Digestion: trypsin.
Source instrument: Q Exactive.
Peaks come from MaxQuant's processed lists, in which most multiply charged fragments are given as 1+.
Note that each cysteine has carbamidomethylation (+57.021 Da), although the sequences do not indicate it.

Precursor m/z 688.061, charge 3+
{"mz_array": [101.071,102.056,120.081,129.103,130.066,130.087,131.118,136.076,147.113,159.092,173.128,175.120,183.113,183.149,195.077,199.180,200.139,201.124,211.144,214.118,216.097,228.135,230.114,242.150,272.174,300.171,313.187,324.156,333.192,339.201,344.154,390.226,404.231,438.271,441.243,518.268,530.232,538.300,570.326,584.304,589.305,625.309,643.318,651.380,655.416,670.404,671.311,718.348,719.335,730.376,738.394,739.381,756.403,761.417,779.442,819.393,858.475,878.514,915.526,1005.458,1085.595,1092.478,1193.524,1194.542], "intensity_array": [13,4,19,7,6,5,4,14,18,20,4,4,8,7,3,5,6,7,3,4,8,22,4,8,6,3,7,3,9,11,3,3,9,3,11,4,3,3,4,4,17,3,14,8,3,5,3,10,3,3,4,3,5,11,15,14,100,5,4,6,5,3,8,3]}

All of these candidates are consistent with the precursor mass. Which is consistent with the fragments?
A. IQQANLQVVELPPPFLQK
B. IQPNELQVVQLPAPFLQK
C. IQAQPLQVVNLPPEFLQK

Chosen: C (IQAQPLQVVNLPPEFLQK).

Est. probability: 99%
Identified fragments: 147.11: y1, 761.42: y6, 858.48: y7, 1085.60: y9, 242.15: b2, 313.19: b3, 441.24: b4, 538.30: b5, 651.38: b6, 779.44: b7, 878.51: b8, 129.10: y1-H2O, 130.09: y1-NH3, 324.16: internal-PPE, 339.20: internal-QPL, 438.27: internal-PLQV, 584.30: internal-PPEFL, 101.07: immonium Q, 102.06: immonium E, 120.08: immonium F